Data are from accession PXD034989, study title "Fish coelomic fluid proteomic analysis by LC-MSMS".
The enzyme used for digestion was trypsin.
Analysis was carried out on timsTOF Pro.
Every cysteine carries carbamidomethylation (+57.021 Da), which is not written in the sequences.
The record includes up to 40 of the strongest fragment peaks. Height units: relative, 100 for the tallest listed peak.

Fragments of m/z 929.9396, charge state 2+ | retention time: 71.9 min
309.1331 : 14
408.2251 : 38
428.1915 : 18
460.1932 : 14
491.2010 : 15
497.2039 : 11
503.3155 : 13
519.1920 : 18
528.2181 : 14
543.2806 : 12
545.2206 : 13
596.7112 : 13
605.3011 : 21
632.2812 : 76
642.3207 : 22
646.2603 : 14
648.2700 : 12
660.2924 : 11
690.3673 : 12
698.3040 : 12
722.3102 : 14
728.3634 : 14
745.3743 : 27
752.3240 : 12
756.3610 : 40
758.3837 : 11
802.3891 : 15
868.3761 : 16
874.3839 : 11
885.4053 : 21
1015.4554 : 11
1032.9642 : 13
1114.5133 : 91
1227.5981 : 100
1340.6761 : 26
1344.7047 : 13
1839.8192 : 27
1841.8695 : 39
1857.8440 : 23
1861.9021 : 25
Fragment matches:
  1227.5981 y11
  1114.5133 y10
  632.2812 b5
  756.3610 y7
  408.2251 y4
  745.3743 b6
  1340.6761 y12
  642.3207 y6
  605.3011 y11-H2O++
  885.4053 y8
  519.1920 b4
  868.3761 y8-NH3
  491.2010 a4
Leading candidate: TACWLITQENYAGGFK
P(correct): 90%
PTMs: only the fixed ones; Chemical formula: C84H123N21O25S; Mass error: -3.9 ppm; Matched intensity: 55%; From protein: Complement C4B (Chido/Rodgers blood group) (c4b, A0A8D0CMF4); Location: 1259-1274